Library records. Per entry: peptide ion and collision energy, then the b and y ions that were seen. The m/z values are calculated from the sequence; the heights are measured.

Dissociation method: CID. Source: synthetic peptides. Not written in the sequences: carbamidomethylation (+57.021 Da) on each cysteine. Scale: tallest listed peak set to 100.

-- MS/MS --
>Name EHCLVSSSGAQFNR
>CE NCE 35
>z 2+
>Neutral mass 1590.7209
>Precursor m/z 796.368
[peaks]
mz=953.444 int=100 (y9)
mz=779.379 int=35 (y7)
mz=1052.512 int=34 (y10)
mz=639.292 int=31 (b5)
mz=1325.627 int=31 (y12)
mz=866.411 int=28 (y8)
mz=692.347 int=24 (y6)
mz=1165.596 int=17 (y11)
mz=731.846 int=14 (y13(2+))
mz=436.230 int=14 (y3)
mz=564.289 int=13 (y4)
mz=540.224 int=10 (b4)
mz=427.139 int=10 (b3)
mz=635.326 int=8 (y5)
mz=267.109 int=8 (b2)
mz=726.324 int=7 (b6)
mz=1028.447 int=7 (b10)
mz=1156.505 int=7 (b11)
mz=900.388 int=6 (b8)
mz=1417.616 int=4 (b13)
mz=813.356 int=4 (b7)
mz=709.312 int=3 (b13(2+))
mz=663.317 int=3 (y12(2+))
mz=289.162 int=3 (y2)
mz=957.409 int=2 (b9)
mz=1303.574 int=2 (b12)
mz=407.182 int=1 (b7(2+))
mz=652.290 int=1 (b12(2+))
mz=583.302 int=1 (y11(2+))
mz=479.208 int=1 (b9(2+))
mz=477.225 int=1 (y9(2+))
mz=390.193 int=1 (y7(2+))

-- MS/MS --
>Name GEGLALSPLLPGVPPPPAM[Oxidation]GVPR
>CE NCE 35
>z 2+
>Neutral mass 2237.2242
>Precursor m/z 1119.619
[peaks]
mz=1034.545 int=100 (y10)
mz=1287.688 int=66 (y13)
mz=1204.694 int=58 (b13)
mz=951.551 int=29 (b10)
mz=1610.909 int=14 (y16)
mz=838.467 int=6 (b9)
mz=1400.772 int=5 (y14)
mz=1697.941 int=4 (y17)
mz=937.492 int=3 (y9)
mz=628.330 int=2 (b7)
mz=849.474 int=2 (y17(2+))
mz=1967.067 int=2 (b21)
mz=1301.746 int=2 (b14)
mz=805.958 int=2 (y16(2+))
mz=840.440 int=1 (y8)
mz=1190.635 int=1 (y12)
mz=1133.614 int=1 (y11)
mz=1105.625 int=1 (b12)
mz=644.348 int=1 (y13(2+))
mz=1048.604 int=1 (b11)
mz=1810.977 int=1 (b19)
mz=1811.025 int=1 (y18)
mz=541.298 int=1 (b6)
mz=428.214 int=1 (b5)
mz=428.262 int=1 (y4)
mz=743.387 int=1 (y7)
mz=595.821 int=1 (y12(2+))
mz=1513.856 int=1 (y15)
mz=1398.799 int=1 (b15)
mz=725.383 int=1 (b8)
mz=567.310 int=1 (y11(2+))
mz=1495.852 int=1 (b16)
mz=575.297 int=1 (y5)
mz=1663.942 int=1 (b18)
mz=646.334 int=1 (y6)
mz=700.890 int=1 (y14(2+))
mz=1867.999 int=1 (b20)
mz=357.177 int=1 (b4)
mz=371.240 int=1 (y3)
mz=1592.905 int=1 (b17)
mz=1091.109 int=1 (y22(2+))

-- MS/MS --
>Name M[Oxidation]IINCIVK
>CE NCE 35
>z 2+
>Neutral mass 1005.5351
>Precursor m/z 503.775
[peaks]
mz=746.423 int=100 (y6)
mz=633.339 int=42 (y5)
mz=261.127 int=21 (b2)
mz=374.211 int=18 (b3)
mz=860.437 int=9 (b7)
mz=519.296 int=6 (y4)
mz=246.181 int=5 (y2)
mz=859.507 int=5 (y7)
mz=761.368 int=4 (b6)
mz=373.715 int=2 (y6(2+))
mz=488.254 int=2 (b4)
mz=147.113 int=2 (y1)
mz=359.265 int=2 (y3)
mz=648.284 int=1 (b5)
mz=430.257 int=1 (y7(2+))
mz=260.152 int=1 (y4(2+))
mz=317.173 int=1 (y5(2+))

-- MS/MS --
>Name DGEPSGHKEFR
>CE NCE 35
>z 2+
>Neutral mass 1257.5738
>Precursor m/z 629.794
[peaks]
mz=479.249 int=100 (y8(2+))
mz=572.281 int=75 (y10(2+))
mz=957.490 int=14 (y8)
mz=579.325 int=13 (y4)
mz=451.230 int=10 (y3)
mz=322.187 int=8 (y2)
mz=773.405 int=7 (y6)
mz=860.437 int=6 (y7)
mz=430.722 int=6 (y7(2+))
mz=543.770 int=5 (y9(2+))
mz=808.358 int=4 (b8)
mz=680.263 int=4 (b7)
mz=387.206 int=4 (y6(2+))
mz=937.401 int=4 (b9)
mz=716.384 int=3 (y5)
mz=486.183 int=3 (b5)
mz=542.738 int=3 (b10(2+))
mz=543.205 int=3 (b6)
mz=1084.469 int=2 (b10)
mz=302.098 int=2 (b3)
mz=358.696 int=2 (y5(2+))
mz=469.204 int=2 (b9(2+))
mz=340.635 int=1 (b7(2+))
mz=1143.554 int=1 (y10)
mz=399.151 int=1 (b4)

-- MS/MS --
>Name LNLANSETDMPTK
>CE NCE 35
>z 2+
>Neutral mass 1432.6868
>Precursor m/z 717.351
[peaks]
mz=1022.446 int=100 (y9)
mz=1093.483 int=84 (y10)
mz=345.213 int=69 (y3)
mz=908.403 int=50 (y8)
mz=1206.567 int=49 (y11)
mz=1089.488 int=43 (b10)
mz=476.254 int=42 (y4)
mz=603.787 int=35 (y11(2+))
mz=958.448 int=32 (b9)
mz=692.328 int=32 (y6)
mz=228.134 int=27 (b2)
mz=821.371 int=27 (y7)
mz=341.218 int=26 (b3)
mz=412.255 int=20 (b4)
mz=591.281 int=18 (y5)
mz=526.298 int=11 (b5)
mz=660.809 int=10 (y12(2+))
mz=613.330 int=7 (b6)
mz=742.373 int=6 (b7)
mz=843.421 int=6 (b8)
mz=1287.589 int=5 (b12)
mz=248.160 int=3 (y2)
mz=511.727 int=2 (y9(2+))
mz=454.705 int=2 (y8(2+))
mz=547.245 int=2 (y10(2+))
mz=1186.541 int=2 (b11)
mz=1320.610 int=1 (y12)
mz=346.668 int=1 (y6(2+))

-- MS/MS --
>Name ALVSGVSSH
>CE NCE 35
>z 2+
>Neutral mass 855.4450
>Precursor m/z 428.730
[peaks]
mz=672.331 int=100 (y7)
mz=573.263 int=78 (y6)
mz=185.128 int=39 (b2)
mz=336.669 int=31 (y7(2+))
mz=284.197 int=31 (b3)
mz=486.231 int=29 (y5)
mz=371.229 int=18 (b4)
mz=330.141 int=13 (y3)
mz=527.319 int=12 (b6)
mz=243.109 int=3 (y2)
mz=614.351 int=3 (b7)
mz=393.211 int=2 (y8(2+))
mz=156.077 int=2 (y1)
mz=701.383 int=1 (b8)
mz=785.415 int=1 (y8)
mz=428.250 int=1 (b5)
mz=287.135 int=1 (y6(2+))
mz=429.209 int=1 (y4)

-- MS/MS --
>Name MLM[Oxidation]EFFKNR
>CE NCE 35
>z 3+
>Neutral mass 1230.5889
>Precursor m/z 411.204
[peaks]
mz=550.781 int=100 (y8(2+))
mz=494.239 int=78 (y7(2+))
mz=245.132 int=8 (b2)
mz=356.200 int=6 (y5(2+))
mz=420.722 int=4 (y6(2+))
mz=289.162 int=2 (y2)
mz=521.210 int=2 (b4)
mz=564.325 int=2 (y4)
mz=417.257 int=1 (y3)
mz=392.167 int=1 (b3)
mz=282.666 int=1 (y4(2+))
mz=711.394 int=1 (y5)
mz=840.436 int=1 (y6)
mz=175.119 int=1 (y1)
mz=668.278 int=1 (b5)
mz=529.246 int=1 (b8(2+))
mz=209.132 int=1 (y3(2+))
mz=472.224 int=1 (b7(2+))
mz=815.347 int=1 (b6)
mz=943.442 int=1 (b7)
mz=145.085 int=1 (y2(2+))

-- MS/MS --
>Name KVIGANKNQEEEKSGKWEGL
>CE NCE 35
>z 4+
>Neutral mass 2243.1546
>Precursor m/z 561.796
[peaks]
mz=673.004 int=100 (y18(3+))
mz=706.027 int=82 (y19(3+))
mz=517.269 int=27 (y9(2+))
mz=776.394 int=26 (y7)
mz=635.310 int=26 (y17(3+))
mz=511.911 int=22 (y13(3+))
mz=767.363 int=18 (y13(2+))
mz=541.801 int=9 (b10(2+))
mz=705.027 int=9 (b19(3+))
mz=711.451 int=9 (b7)
mz=670.844 int=7 (b12(2+))
mz=686.020 int=7 (b18(3+))
mz=710.341 int=6 (y12(2+))
mz=581.791 int=5 (y10(2+))
mz=689.362 int=5 (y6)
mz=734.891 int=5 (b13(2+))
mz=952.461 int=5 (y17(2+))
mz=469.313 int=4 (b5)
mz=643.006 int=4 (b17(3+))
mz=606.323 int=3 (b11(2+))
mz=580.979 int=3 (b16(3+))
mz=504.245 int=3 (y4)
mz=519.274 int=3 (b14(3+))
mz=388.701 int=3 (y7(2+))
mz=592.623 int=3 (y15(3+))
mz=583.356 int=3 (b6)
mz=318.166 int=3 (y3)
mz=318.522 int=3 (b9(3+))
mz=646.312 int=3 (y11(2+))
mz=632.340 int=2 (y5)
mz=778.407 int=2 (b14(2+))
mz=452.748 int=2 (y8(2+))
mz=904.489 int=2 (y8)
mz=341.255 int=2 (b3)
mz=431.210 int=2 (y11(3+))
mz=616.302 int=2 (y16(3+))
mz=473.897 int=2 (y12(3+))
mz=477.280 int=2 (b9(2+))
mz=888.432 int=2 (y15(2+))
mz=831.410 int=2 (y14(2+))
mz=953.553 int=2 (b9)
mz=356.229 int=1 (b7(2+))
mz=228.171 int=1 (b2)
mz=413.251 int=1 (b8(2+))
mz=189.123 int=1 (y2)
mz=398.276 int=1 (b4)
mz=1033.531 int=1 (y9)
mz=806.918 int=1 (b15(2+))
mz=235.160 int=1 (b5(2+))
mz=292.182 int=1 (b6(2+))
mz=1162.574 int=1 (y10)
mz=388.196 int=1 (y10(3+))
mz=361.537 int=1 (b10(3+))
mz=302.168 int=1 (y8(3+))
mz=171.131 int=1 (b3(2+))
mz=237.822 int=1 (b7(3+))
mz=825.494 int=1 (b8)
mz=345.182 int=1 (y9(3+))
mz=345.184 int=1 (y6(2+))
mz=1082.595 int=1 (b10)
mz=1009.003 int=1 (y18(2+))
mz=1291.616 int=1 (y11)
mz=1211.638 int=1 (b11)
mz=1058.537 int=1 (y19(2+))

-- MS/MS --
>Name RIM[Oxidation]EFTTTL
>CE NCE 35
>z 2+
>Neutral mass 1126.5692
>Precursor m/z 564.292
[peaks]
mz=546.270 int=100 (b4)
mz=498.745 int=30 (b8(2+))
mz=895.434 int=24 (b7)
mz=794.387 int=14 (b6)
mz=233.150 int=13 (y2)
mz=693.339 int=11 (b5)
mz=996.482 int=8 (b8)
mz=334.197 int=6 (y3)
mz=435.245 int=6 (y4)
mz=417.228 int=5 (b3)
mz=711.356 int=2 (y6)
mz=582.313 int=2 (y5)
mz=448.221 int=1 (b7(2+))
mz=397.697 int=1 (b6(2+))
mz=858.391 int=1 (y7)
mz=270.192 int=1 (b2)
mz=347.173 int=1 (b5(2+))

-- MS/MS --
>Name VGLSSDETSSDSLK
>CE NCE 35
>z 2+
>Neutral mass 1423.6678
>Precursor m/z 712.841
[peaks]
mz=1155.501 int=100 (y11)
mz=1068.469 int=80 (y10)
mz=981.437 int=56 (y9)
mz=737.368 int=45 (y7)
mz=634.796 int=45 (y12(2+))
mz=636.320 int=42 (y6)
mz=866.410 int=37 (y8)
mz=1078.453 int=22 (b11)
mz=549.288 int=20 (y5)
mz=663.307 int=17 (y13(2+))
mz=347.229 int=17 (y3)
mz=462.256 int=15 (y4)
mz=559.272 int=12 (b6)
mz=688.315 int=11 (b7)
mz=357.213 int=9 (b4)
mz=1325.607 int=8 (y13)
mz=789.362 int=8 (b8)
mz=1278.570 int=8 (b13)
mz=578.254 int=8 (y11(2+))
mz=270.181 int=7 (b3)
mz=963.427 int=7 (b10)
mz=1268.585 int=6 (y12)
mz=1165.485 int=5 (b12)
mz=444.245 int=5 (b5)
mz=876.395 int=3 (b9)
mz=260.197 int=3 (y2)
mz=534.738 int=2 (y10(2+))
mz=491.222 int=1 (y9(2+))
mz=369.187 int=1 (y7(2+))